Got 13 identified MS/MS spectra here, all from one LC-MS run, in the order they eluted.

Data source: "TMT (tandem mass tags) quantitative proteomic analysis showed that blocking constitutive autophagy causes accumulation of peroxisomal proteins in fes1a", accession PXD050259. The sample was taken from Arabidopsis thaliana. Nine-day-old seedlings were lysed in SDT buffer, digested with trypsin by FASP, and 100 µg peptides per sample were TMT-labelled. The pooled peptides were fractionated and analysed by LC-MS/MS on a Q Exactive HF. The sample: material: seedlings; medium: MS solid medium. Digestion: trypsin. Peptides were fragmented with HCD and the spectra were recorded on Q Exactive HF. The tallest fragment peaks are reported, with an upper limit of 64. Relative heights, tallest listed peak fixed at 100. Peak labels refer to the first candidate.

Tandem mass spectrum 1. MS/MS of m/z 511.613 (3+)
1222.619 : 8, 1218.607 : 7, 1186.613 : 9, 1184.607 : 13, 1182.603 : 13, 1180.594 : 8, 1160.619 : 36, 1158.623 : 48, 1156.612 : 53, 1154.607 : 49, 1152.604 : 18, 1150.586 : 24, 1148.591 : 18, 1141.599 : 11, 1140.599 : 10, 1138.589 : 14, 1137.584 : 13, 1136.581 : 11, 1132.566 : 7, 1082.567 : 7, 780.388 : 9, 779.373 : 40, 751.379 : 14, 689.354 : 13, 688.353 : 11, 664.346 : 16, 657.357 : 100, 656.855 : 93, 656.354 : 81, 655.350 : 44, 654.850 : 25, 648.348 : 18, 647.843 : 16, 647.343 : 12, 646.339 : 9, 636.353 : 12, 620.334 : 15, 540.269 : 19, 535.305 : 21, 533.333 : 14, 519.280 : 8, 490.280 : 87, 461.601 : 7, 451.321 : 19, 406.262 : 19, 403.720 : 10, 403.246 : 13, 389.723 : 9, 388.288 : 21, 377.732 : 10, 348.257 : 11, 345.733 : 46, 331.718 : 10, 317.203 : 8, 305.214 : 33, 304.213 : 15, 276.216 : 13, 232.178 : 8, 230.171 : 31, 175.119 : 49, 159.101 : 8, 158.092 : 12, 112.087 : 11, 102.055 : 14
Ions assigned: 175.119 is y1, 304.213 is y2++, 377.732 is y3++, 406.262 is b1, 535.305 is b2, 664.346 is b3, 779.373 is b4, 158.092 is y1-NH3, 345.733 is y3-CH4SO++, 646.339 is b3-H2O, 636.353 is a3, 751.379 is a4, 490.280 is precursor-CH4SO+++, 102.055 is imm E, 112.087 is imm R-NH3, 305.214 is tag ion
Proposed sequence: [TMTpro]-TEEDM[Oxidation]K[TMTpro]R - 0.90
Modified residues: a TMTpro tag on the N-terminus, oxidation on M5 and a TMTpro tag on K6 | Calculated monoisotopic mass: 1531.8161 Da | Backbone bonds with an ion: 6 of 6

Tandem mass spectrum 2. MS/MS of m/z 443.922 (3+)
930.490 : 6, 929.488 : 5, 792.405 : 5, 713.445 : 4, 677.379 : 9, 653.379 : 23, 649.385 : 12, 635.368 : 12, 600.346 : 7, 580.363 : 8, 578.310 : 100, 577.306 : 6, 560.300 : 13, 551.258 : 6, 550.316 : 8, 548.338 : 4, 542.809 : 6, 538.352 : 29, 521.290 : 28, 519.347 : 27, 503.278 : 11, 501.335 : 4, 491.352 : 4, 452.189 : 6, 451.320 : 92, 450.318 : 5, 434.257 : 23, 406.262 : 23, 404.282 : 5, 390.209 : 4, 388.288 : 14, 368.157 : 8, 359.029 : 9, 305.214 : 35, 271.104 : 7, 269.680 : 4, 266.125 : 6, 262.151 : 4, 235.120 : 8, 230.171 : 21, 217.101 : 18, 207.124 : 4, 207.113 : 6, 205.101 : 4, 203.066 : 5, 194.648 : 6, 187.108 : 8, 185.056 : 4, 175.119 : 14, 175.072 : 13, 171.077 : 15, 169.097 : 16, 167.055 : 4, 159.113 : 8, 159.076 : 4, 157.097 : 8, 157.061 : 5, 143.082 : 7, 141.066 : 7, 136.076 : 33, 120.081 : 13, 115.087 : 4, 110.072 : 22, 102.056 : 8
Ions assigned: 451.320 is y1, 538.352 is y2, 269.680 is y2++, 653.379 is y3, 434.257 is b1, 521.290 is b2, 578.310 is b3, 677.379 is b4, 792.405 is b5, 635.368 is y3-H2O, 503.278 is b2-H2O, 560.300 is b3-H2O, 406.262 is a1, 550.316 is a3, 649.385 is a4, 157.097 is int GV, 175.072 is int DS-CO, 185.056 is int DS-H2O, 203.066 is int DS, 102.056 is imm E, 305.214 is tag ion
Proposed sequence: [TMTpro]-ESGVDSK[TMTpro] - 0.98
Modified residues: a TMTpro tag on the N-terminus and a TMTpro tag on K7 | Calculated monoisotopic mass: 1328.7433 Da | Backbone bonds with an ion: 6 of 6

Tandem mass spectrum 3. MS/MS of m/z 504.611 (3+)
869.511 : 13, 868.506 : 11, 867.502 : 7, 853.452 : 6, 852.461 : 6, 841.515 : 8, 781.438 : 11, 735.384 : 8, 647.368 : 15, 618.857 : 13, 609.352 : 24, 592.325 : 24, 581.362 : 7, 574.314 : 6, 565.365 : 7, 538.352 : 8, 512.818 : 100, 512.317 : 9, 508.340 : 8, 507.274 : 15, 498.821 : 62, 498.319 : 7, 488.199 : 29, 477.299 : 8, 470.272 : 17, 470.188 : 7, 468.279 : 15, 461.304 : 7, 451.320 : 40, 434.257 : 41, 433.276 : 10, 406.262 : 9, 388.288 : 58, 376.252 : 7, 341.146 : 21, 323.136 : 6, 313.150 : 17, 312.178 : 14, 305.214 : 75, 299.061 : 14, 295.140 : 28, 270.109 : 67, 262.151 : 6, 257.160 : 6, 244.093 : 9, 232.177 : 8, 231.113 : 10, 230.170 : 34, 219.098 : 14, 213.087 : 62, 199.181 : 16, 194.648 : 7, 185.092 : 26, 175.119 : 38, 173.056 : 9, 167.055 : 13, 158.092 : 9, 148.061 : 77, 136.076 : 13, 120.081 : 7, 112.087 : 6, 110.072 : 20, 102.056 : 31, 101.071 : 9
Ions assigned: 148.061 is y1, 219.098 is y2, 488.199 is y5, 434.257 is b1, 592.325 is b3, 512.818 is b4++, 618.857 is b6++, 647.368 is b7++, 470.188 is y5-H2O, 574.314 is b3-H2O, 406.262 is a1, 477.299 is a2, 244.093 is int DGA, 270.109 is int PDG, 341.146 is int PDGA, 102.056 is imm E, 305.214 is tag ion
Proposed sequence: [TMTpro]-EASK[TMTpro]PDGAE - 0.99
Modified residues: a TMTpro tag on the N-terminus and a TMTpro tag on K4 | Calculated monoisotopic mass: 1510.8124 Da | Backbone bonds with an ion: 6 of 8

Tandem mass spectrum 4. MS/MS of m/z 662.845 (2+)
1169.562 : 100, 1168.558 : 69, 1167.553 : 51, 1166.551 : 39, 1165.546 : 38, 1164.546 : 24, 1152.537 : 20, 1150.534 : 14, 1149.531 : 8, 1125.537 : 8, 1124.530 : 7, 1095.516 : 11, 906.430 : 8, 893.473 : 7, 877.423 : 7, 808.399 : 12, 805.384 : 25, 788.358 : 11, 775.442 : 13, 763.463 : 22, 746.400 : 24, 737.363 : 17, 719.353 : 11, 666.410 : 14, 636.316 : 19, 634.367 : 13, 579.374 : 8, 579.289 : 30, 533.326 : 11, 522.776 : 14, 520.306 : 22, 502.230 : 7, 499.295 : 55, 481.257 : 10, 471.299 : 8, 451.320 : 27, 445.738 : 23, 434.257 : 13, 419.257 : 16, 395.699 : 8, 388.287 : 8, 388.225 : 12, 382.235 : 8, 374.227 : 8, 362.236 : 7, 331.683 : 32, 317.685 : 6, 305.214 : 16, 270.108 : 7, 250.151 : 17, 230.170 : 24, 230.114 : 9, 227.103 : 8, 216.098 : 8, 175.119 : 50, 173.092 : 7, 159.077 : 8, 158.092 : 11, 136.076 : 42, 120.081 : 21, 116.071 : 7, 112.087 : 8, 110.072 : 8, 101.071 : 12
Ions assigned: 175.119 is y1, 579.289 is y4, 805.384 is y6, 906.430 is y7, 419.257 is b1, 520.306 is b2, 746.400 is b4, 893.473 is b5, 158.092 is y1-NH3, 788.358 is y6-NH3, 101.071 is imm Q, 112.087 is imm R-NH3, 120.081 is imm F, 305.214 is tag ion
Proposed sequence: [TMTpro]-NTPEFQER - 0.98
Modified residues: a TMTpro tag on the N-terminus | Calculated monoisotopic mass: 1323.6744 Da | Backbone bonds with an ion: 5 of 7

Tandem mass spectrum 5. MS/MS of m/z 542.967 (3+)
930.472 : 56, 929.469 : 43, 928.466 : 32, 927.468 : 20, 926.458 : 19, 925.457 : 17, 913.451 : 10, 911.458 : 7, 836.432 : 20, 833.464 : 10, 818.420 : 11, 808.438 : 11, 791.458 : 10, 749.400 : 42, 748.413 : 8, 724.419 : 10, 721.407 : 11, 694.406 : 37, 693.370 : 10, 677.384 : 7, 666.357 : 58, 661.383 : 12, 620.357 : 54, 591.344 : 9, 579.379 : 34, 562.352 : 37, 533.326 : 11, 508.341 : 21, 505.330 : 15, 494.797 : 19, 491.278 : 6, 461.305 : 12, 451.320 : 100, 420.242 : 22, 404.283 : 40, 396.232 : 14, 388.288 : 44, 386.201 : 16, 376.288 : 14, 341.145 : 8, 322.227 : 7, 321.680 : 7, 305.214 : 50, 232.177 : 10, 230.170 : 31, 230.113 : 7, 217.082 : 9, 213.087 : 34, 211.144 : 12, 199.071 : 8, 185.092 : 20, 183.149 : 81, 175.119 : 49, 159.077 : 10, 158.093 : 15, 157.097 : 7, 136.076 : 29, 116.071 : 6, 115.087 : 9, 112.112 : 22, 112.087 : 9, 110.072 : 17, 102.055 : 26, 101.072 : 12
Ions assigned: 451.320 is y1, 579.379 is y2, 694.406 is y3, 791.458 is y4, 396.232 is y4++, 404.283 is b1, 505.330 is b2, 620.357 is b3, 749.400 is b4, 836.432 is b5, 562.352 is y2-NH3, 677.384 is y3-NH3, 818.420 is b5-H2O, 376.288 is a1, 721.407 is a4, 808.438 is a5, 341.145 is int PDQ, 101.072 is imm Q, 102.055 is imm E, 305.214 is tag ion
Proposed sequence: [TMTpro]-VTDESPDQK[TMTpro] - 0.99
Modified residues: a TMTpro tag on the N-terminus and a TMTpro tag on K9 | Calculated monoisotopic mass: 1625.8758 Da | Backbone bonds with an ion: 8 of 8

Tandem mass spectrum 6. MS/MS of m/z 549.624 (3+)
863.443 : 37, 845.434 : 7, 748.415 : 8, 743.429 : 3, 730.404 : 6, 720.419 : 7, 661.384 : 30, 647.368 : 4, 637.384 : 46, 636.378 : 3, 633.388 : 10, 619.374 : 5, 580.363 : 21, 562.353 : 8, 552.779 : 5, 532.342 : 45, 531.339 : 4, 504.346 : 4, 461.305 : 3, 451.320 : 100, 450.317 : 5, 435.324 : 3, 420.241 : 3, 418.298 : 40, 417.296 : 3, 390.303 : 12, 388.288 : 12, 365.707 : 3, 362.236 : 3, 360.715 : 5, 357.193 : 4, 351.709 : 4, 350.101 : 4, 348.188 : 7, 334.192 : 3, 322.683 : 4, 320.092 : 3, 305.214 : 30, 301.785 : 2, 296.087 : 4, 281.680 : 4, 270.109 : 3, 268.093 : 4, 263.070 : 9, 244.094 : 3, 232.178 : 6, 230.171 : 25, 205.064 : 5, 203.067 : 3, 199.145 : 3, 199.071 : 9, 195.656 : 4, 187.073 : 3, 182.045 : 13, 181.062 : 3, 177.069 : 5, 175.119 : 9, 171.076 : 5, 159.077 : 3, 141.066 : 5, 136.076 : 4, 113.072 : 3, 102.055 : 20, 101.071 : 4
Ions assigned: 451.320 is y1, 580.363 is y2, 637.384 is y3, 418.298 is b1, 532.342 is b2, 661.384 is b3, 748.415 is b4, 863.443 is b5, 562.353 is y2-H2O, 281.680 is y2-H2O++, 619.374 is y3-H2O, 730.404 is b4-H2O, 845.434 is b5-H2O, 390.303 is a1, 504.346 is a2, 633.388 is a3, 720.419 is a4, 159.077 is int GE-CO, 177.069 is int M[Oxidation]G-CO, 187.073 is int GE, 203.067 is int SD, 205.064 is int M[Oxidation]G, 244.094 is int NE, 263.070 is int DM[Oxidation], 320.092 is int DM[Oxidation]G, 350.101 is int SDM[Oxidation], 102.055 is imm E, 305.214 is tag ion
Proposed sequence: [TMTpro]-LNESDM[Oxidation]GEK[TMTpro] - 0.99
Modified residues: a TMTpro tag on the N-terminus, oxidation on M6 and a TMTpro tag on K9 | Calculated monoisotopic mass: 1645.8478 Da | Backbone bonds with an ion: 8 of 8

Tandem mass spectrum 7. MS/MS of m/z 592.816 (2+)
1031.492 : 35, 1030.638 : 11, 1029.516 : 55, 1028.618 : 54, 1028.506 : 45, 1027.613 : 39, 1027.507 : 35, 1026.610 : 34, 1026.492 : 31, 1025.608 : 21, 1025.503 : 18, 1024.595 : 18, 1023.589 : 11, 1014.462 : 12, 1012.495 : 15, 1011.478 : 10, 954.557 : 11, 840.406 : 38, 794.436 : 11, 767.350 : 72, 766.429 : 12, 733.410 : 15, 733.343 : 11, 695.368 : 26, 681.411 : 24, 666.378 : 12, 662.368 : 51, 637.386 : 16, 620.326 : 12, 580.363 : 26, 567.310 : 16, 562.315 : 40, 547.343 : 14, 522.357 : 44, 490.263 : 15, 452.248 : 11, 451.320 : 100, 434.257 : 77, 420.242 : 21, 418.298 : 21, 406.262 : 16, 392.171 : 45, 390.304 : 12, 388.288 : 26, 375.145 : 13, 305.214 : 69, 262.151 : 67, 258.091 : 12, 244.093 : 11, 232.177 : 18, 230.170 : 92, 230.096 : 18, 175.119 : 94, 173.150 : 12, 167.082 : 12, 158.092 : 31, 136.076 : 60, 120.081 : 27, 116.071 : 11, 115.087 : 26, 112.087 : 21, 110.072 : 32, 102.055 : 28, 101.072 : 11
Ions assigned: 175.119 is y1, 262.151 is y2, 490.263 is y4, 733.343 is y6, 695.368 is b3, 794.436 is b4, 158.092 is y1-NH3, 102.055 is imm E, 112.087 is imm R-NH3, 120.081 is imm F, 305.214 is tag ion
Proposed sequence: [TMTpro]-FNEVESR - 0.90
Modified residues: a TMTpro tag on the N-terminus | Calculated monoisotopic mass: 1183.6158 Da | Backbone bonds with an ion: 5 of 6

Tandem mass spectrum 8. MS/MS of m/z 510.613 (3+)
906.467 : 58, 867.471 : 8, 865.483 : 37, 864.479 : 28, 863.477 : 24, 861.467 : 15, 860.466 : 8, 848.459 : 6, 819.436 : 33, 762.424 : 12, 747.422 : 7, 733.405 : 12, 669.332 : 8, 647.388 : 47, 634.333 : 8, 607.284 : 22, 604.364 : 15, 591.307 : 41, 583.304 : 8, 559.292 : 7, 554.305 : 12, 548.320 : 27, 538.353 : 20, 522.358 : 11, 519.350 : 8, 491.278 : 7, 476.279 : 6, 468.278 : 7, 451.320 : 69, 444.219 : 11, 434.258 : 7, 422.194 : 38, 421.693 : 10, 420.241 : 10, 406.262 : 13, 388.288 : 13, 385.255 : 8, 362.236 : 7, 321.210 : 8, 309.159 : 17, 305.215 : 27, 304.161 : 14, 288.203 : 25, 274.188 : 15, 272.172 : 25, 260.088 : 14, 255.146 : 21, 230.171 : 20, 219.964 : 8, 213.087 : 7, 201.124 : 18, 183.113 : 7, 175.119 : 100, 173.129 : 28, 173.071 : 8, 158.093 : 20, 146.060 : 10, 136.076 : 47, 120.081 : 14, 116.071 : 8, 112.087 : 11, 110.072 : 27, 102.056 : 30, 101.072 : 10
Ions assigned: 175.119 is y1, 304.161 is y2, 554.305 is y4, 669.332 is y5, 406.262 is b1, 519.350 is b2, 158.093 is y1-NH3, 102.056 is imm E, 110.072 is imm H, 112.087 is imm R-NH3, 305.215 is tag ion
Proposed sequence: [TMTpro]-TLENVDLHER - 0.99
Modified residues: a TMTpro tag on the N-terminus | Calculated monoisotopic mass: 1528.8170 Da | Backbone bonds with an ion: 6 of 9

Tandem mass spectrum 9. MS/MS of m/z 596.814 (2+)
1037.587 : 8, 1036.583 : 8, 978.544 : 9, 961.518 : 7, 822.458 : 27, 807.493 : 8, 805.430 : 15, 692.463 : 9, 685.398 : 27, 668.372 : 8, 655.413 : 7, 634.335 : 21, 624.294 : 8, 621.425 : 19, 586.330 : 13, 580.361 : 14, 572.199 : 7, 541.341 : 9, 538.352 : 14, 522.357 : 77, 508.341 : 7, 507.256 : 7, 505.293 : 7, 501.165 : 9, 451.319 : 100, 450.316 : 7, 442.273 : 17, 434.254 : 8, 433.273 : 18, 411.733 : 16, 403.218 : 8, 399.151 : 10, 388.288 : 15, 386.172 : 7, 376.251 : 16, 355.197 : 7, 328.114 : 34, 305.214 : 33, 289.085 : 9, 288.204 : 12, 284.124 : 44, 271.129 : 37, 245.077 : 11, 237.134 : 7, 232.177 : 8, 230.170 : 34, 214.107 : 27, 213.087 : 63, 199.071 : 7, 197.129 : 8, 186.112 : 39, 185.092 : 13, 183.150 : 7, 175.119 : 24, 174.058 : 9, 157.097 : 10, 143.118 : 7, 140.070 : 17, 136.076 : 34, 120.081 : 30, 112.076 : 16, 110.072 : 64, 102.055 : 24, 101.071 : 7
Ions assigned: 451.319 is y1, 522.357 is y2, 621.425 is y3, 692.463 is y4, 807.493 is y5, 174.058 is b1, 289.085 is b2, 501.165 is b4, 572.199 is b5, 284.124 is int PDA, 328.114 is int DPD, 399.151 is int DPDA, 305.214 is tag ion
Proposed sequence: [Acetyl]-MDPDAVAK[TMTpro] - 0.99
Modified residues: acetylation on the N-terminus and a TMTpro tag on K8 | Calculated monoisotopic mass: 1191.6130 Da | Backbone bonds with an ion: 7 of 7

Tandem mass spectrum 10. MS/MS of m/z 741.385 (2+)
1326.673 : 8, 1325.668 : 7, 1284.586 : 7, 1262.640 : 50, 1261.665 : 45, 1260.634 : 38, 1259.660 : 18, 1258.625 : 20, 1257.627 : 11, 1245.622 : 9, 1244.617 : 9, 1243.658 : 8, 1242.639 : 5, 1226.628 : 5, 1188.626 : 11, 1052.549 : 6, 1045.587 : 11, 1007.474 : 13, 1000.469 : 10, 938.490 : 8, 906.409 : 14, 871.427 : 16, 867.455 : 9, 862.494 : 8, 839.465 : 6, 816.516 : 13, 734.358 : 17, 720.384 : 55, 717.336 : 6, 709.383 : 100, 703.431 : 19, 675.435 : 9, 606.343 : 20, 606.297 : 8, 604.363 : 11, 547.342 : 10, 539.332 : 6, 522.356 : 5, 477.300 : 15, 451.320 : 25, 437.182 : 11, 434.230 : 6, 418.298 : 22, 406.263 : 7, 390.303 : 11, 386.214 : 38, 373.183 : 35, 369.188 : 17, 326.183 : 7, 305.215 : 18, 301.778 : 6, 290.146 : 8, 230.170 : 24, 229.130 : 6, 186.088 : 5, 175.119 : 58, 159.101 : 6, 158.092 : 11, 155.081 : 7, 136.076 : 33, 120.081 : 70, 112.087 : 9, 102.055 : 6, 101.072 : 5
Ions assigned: 175.119 is y1, 290.146 is y2, 437.182 is y3, 418.298 is b1, 547.342 is b2, 604.363 is b3, 703.431 is b4, 816.516 is b5, 1045.587 is b7, 158.092 is y1-NH3, 373.183 is y3-CH4SO, 871.427 is y8-CH4SO, 1000.469 is y9-CH4SO, 390.303 is a1, 675.435 is a4, 709.383 is precursor-CH4SO++, 102.055 is imm E, 112.087 is imm R-NH3, 305.215 is tag ion
Proposed sequence: [TMTpro]-LEGVINDM[Oxidation]DR - 0.99
Modified residues: a TMTpro tag on the N-terminus and oxidation on M8 | Calculated monoisotopic mass: 1480.7516 Da | Backbone bonds with an ion: 8 of 9
Likely also present: [TMTpro]-TAENFANYTGDQGYPGGR, charge 3, m/z 741.35; its peaks: 386.214 is y4, 477.300 is b2, 606.297 is y6, 606.343 is b3, 720.384 is b4, 734.358 is y7, 867.455 is b5, 906.409 is y9, 938.490 is b6

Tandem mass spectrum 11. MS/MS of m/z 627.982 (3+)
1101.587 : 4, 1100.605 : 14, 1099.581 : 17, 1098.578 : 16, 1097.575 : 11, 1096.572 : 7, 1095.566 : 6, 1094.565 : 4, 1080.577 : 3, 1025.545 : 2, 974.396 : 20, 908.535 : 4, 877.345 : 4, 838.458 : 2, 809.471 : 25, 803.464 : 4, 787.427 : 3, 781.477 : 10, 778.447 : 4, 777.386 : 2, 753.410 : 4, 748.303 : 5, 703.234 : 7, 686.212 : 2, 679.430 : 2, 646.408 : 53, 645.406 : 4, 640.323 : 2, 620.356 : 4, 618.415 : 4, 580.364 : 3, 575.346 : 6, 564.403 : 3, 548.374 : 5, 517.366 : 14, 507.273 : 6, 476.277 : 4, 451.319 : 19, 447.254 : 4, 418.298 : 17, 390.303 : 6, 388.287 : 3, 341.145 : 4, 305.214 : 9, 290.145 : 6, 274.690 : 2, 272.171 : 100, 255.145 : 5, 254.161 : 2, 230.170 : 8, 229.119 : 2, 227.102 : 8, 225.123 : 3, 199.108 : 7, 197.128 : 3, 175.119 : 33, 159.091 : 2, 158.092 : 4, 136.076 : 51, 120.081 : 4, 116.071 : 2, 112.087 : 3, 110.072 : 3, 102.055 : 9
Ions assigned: 175.119 is y1, 272.171 is y2, 748.303 is y6, 877.345 is y7, 974.396 is y8, 418.298 is b1, 517.366 is b2, 646.408 is b3, 809.471 is b4, 908.535 is b5, 158.092 is y1-NH3, 254.161 is y2-H2O, 255.145 is y2-NH3, 390.303 is a1, 618.415 is a3, 781.477 is a4, 197.128 is int VP, 199.108 is int PE-CO, 227.102 is int PE, 229.119 is int VE, 341.145 is int PEN, 703.234 is int PENSC[Carbamidomethyl]D, 102.055 is imm E, 112.087 is imm R-NH3, 136.076 is imm Y, 305.214 is tag ion
Proposed sequence: [TMTpro]-IVEYVPENSC[Carbamidomethyl]DPR - 0.99
Modified residues: a TMTpro tag on the N-terminus and carbamidomethylation on C10 | Calculated monoisotopic mass: 1880.9263 Da | Backbone bonds with an ion: 9 of 12

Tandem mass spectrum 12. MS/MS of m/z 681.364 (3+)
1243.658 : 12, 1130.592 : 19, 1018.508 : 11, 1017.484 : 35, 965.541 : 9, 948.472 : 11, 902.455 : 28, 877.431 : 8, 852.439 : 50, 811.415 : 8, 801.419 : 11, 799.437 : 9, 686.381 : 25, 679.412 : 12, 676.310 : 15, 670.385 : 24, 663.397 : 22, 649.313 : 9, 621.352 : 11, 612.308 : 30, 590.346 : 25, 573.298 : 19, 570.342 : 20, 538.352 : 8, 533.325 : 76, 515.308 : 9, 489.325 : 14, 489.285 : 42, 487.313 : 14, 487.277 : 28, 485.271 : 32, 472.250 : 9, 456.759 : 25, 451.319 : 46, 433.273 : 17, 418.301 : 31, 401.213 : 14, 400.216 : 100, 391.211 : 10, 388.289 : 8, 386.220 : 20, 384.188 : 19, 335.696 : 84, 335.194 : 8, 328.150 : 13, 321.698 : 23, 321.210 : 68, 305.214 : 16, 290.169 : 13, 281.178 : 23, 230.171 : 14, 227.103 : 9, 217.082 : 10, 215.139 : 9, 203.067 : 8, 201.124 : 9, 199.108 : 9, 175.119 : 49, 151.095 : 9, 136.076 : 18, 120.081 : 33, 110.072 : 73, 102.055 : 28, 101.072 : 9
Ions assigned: 175.119 is y1, 401.213 is y3, 472.250 is y4, 573.298 is y5, 686.381 is y6, 801.419 is y7, 902.455 is y8, 1017.484 is y9, 1243.658 is y11, 418.301 is b1, 533.325 is b2, 670.385 is b3, 335.696 is b3++, 799.437 is b4, 400.216 is b4++, 456.759 is b5++, 384.188 is y3-NH3, 515.308 is b2-H2O, 391.211 is b4-H2O++, 199.108 is int PE-CO, 215.139 is int LT, 217.082 is int DT, 227.103 is int PE, 102.055 is imm E, 110.072 is imm H, 305.214 is tag ion
Proposed sequence: [TMTpro]-LDHELLDTDLTAPER - 0.99
Modified residues: a TMTpro tag on the N-terminus | Calculated monoisotopic mass: 2041.0652 Da | Backbone bonds with an ion: 13 of 14

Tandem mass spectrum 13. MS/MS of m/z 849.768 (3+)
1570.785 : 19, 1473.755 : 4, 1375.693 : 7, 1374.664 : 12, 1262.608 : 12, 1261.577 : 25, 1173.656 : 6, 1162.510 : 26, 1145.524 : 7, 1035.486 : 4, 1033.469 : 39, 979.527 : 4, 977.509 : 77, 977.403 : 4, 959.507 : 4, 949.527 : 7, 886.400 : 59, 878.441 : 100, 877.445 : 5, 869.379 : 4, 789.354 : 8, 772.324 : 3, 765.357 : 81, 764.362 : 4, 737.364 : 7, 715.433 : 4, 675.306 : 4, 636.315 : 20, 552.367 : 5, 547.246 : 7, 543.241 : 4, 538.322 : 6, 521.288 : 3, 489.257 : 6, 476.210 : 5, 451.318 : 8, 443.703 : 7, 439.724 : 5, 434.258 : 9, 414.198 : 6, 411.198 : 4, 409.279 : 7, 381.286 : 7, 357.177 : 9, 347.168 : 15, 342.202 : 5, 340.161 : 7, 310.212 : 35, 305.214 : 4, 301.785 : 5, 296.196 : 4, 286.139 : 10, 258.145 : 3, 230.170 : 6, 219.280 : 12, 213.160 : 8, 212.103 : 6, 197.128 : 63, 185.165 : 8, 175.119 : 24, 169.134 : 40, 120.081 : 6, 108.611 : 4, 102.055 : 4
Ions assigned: 175.119 is y1, 347.168 is y3, 476.210 is y4, 547.246 is y5, 675.306 is y6, 789.354 is y7, 886.400 is y8, 443.703 is y8++, 1033.469 is y9, 1162.510 is y10, 1261.577 is y11, 1374.664 is y12, 737.364 is y13++, 1570.785 is y14, 434.258 is b1, 521.288 is b2, 636.315 is b3, 765.357 is b4, 878.441 is b5, 977.509 is b6, 772.324 is y7-NH3, 869.379 is y8-NH3, 959.507 is b6-H2O, 169.134 is int VP-CO, 185.165 is int LV-CO, 197.128 is int VP, 212.103 is int PN, 213.160 is int LV, 296.196 is int VPV, 310.212 is int LVP, 340.161 is int PNQ, 342.202 is int ELV, 409.279 is int LVPV, 411.198 is int PNQA, 538.322 is int PVLVE, 102.055 is imm E, 120.081 is imm F, 305.214 is tag ion
Proposed sequence: [TMTpro]-ESDELVPVLVEFPNQAEGDR - 0.99
Modified residues: a TMTpro tag on the N-terminus | Calculated monoisotopic mass: 2546.2825 Da | Backbone bonds with an ion: 18 of 19